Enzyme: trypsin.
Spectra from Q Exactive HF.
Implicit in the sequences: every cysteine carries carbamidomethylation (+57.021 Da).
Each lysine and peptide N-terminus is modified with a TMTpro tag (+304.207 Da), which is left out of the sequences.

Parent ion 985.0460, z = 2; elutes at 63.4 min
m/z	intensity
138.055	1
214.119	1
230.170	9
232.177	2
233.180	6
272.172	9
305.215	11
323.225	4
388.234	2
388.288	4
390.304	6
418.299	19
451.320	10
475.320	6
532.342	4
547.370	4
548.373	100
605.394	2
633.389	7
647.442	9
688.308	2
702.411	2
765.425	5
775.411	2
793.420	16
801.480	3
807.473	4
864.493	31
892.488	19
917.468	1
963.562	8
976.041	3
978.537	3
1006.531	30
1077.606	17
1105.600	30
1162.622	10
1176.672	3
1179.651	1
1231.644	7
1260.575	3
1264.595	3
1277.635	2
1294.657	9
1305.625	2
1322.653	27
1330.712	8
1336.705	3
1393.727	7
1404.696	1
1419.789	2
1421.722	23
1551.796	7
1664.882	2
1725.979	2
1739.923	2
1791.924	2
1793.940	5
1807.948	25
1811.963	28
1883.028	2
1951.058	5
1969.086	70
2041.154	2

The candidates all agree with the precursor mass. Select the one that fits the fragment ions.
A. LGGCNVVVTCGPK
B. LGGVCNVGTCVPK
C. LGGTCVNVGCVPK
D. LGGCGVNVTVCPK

Answer: C, LGGTCVNVGCVPK. In terms of matched b and y ions, the counts are 9 for A, 11 for B, 21 for C and 9 for D.

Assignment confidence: very high, 99%
Fragment ions: 451.320 y1, 548.373 y2, 647.442 y3, 807.473 y4, 864.493 y5, 963.562 y6, 1077.606 y7, 1176.672 y8, 1336.705 y9, 1551.796 y12, 418.299 b1, 475.320 b2, 532.342 b3, 633.389 b4, 793.420 b5, 892.488 b6, 1006.531 b7, 1105.600 b8, 1162.622 b9, 1322.653 b10, 1421.722 b11, 775.411 b5-H2O, 1305.625 b10-NH3, 1404.696 b11-NH3, 390.304 a1, 605.394 a4, 765.425 a5, 978.537 a7, 1294.657 a10, 1393.727 a11, 976.041 precursor-H2O(2+), 1969.086 precursor, 214.119 int VN, 305.215 whole tag